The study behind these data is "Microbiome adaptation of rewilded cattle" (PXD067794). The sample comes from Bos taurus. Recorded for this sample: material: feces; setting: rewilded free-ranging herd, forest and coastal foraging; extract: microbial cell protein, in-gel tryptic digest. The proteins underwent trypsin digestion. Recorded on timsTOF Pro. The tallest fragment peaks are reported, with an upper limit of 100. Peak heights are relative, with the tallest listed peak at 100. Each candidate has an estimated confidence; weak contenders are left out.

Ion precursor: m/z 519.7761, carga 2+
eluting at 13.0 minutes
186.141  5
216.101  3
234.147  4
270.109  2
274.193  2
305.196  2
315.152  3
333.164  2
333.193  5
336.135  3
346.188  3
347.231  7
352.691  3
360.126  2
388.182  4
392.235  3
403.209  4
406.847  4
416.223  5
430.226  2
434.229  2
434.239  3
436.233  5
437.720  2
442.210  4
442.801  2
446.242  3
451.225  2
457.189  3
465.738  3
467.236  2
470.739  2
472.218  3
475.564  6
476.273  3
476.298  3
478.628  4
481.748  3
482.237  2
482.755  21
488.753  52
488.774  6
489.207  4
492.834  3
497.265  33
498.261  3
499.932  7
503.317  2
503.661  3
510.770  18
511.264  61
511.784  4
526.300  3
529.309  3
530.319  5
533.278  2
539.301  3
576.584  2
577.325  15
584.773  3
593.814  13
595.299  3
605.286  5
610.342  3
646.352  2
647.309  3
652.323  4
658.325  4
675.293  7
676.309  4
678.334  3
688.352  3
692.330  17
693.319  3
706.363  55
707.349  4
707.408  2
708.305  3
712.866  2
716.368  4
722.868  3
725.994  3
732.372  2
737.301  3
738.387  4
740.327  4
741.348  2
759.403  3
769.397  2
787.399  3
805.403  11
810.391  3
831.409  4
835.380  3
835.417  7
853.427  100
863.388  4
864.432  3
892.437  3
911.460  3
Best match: K(cam)FETELSK [low, 50%]; else (cam)-KFETELSK [very low, 35%]
Protein match: Olfactomedin 4 (OLFM4, F1MVJ8); Observed mass: 1037.538 Da
Identified fragments, taking the likeliest candidate: y2 (234.147), y3 (347.231), y4 (476.273), y5 (577.325), y6 (706.363), y7 (853.427), b2 (333.193), b5 (692.330), b6 (805.403), b6^2+ (403.209), b7 (892.437), y6-18 (688.352), y7-18 (835.417), b5-17 (675.293), b6-18 (787.399), b7-18^2+ (437.720), a2 (305.196), a3 (434.239), parent-18^2+ (510.770), parent-17^2+ (511.264)